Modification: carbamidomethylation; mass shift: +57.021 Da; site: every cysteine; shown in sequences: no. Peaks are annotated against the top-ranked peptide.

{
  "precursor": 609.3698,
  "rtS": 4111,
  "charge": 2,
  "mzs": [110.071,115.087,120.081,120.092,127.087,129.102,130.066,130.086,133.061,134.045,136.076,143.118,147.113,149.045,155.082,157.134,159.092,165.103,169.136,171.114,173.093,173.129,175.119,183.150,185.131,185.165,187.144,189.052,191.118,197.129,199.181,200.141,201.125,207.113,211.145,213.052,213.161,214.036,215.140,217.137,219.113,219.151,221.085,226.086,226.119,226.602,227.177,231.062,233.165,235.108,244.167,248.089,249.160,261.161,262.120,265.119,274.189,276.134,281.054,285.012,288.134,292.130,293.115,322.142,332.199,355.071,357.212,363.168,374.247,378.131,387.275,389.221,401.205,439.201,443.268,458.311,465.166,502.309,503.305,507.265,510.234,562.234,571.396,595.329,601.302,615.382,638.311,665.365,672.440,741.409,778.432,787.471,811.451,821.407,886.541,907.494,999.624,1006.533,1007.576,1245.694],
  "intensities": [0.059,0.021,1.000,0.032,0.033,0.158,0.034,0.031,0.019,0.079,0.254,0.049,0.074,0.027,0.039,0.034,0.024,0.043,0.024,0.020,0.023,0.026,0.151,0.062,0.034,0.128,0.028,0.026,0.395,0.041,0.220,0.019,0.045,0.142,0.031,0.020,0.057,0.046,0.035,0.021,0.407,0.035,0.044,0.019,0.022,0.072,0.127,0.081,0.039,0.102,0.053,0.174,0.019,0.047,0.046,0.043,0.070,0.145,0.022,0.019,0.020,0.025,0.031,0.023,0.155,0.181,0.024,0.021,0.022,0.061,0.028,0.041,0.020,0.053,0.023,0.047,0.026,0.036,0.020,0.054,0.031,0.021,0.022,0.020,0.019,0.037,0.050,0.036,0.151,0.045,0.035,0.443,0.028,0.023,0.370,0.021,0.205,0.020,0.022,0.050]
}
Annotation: immonium F at 120.081; y7 at 787.471; b2 at 219.113; a2 at 191.118; y8 at 886.541; y9 at 999.624; b3 at 332.199; y1 at 175.119; y6 at 672.440; LV-CO internal at 185.165; y2 at 274.189; LV internal at 213.161; y4 at 458.311; FL internal at 261.161; TL-H2O internal at 197.129; FL-CO internal at 233.165; TL internal at 215.140; LA-CO internal at 157.134; LA internal at 185.131; y3 at 387.275; TL-CO internal at 187.144; y5 at 571.396; DTLA internal at 401.205
Candidate sequences:
* AFLVDTLALVR (confidence 99%)
Mods: none; Monoisotopic mass: 1216.7180 Da; Intensity explained: 50%; Observed mass: 1216.725 Da; Residues whose order the peaks leave open: A1-F2

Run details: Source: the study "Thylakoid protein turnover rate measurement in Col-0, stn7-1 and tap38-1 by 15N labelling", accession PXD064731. Organism(s): Arabidopsis thaliana. The sample: strain: Col-0; genotype: wild type; treatment: 15N metabolic labelling. The proteins underwent trypsin digestion. Note that the data were acquired on Orbitrap Exploris 240 with HCD fragmentation.